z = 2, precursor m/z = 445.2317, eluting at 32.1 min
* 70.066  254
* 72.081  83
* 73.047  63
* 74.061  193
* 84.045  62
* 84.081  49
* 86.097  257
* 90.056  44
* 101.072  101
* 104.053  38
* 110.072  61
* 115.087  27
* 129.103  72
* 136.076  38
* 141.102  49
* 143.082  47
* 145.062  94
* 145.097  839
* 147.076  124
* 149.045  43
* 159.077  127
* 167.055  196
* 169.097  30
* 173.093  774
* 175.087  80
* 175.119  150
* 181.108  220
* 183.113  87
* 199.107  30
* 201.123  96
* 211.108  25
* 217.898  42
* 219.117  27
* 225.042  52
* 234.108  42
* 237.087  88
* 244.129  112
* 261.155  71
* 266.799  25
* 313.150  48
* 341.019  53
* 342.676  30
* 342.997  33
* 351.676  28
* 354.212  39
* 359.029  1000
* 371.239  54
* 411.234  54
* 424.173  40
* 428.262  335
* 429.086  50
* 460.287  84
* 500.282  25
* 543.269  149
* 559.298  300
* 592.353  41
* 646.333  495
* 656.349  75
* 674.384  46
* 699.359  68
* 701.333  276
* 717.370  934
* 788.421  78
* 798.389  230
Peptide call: TAASMGPVR
Posterior probability: 99%
Alternative assignments: none
PTMs: none
Elemental formula: C36H64N12O12S
Mass error: +0.1 ppm
Share of listed intensity explained: 53%
Bonds covered: 6 of 8
From protein: CCN family member 2 (CCN2, P29279)
Species: Homo sapiens
Observed mass: 888.449 Da
Residues the ladder does not order: T1-A2, P7-V8
Peak identities: 175.12 y1, 371.24 y3, 428.26 y4, 559.30 y5, 646.33 y6, 717.37 y7, 173.09 b2, 244.13 b3, 354.21 y3-NH3, 411.23 y4-NH3, 699.36 y7-H2O, 313.15 b4-H2O, 74.06 a1, 145.10 a2, 115.09 internal AA-CO, 143.08 internal AA, 159.08 internal AS, 70.07 imm(P), 72.08 imm(V), 104.05 imm(M)

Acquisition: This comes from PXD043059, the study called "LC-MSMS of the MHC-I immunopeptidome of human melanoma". The specimen is from Homo sapiens. Prep note: protease digestion skipped. Mass spectrometer used: orbitrap.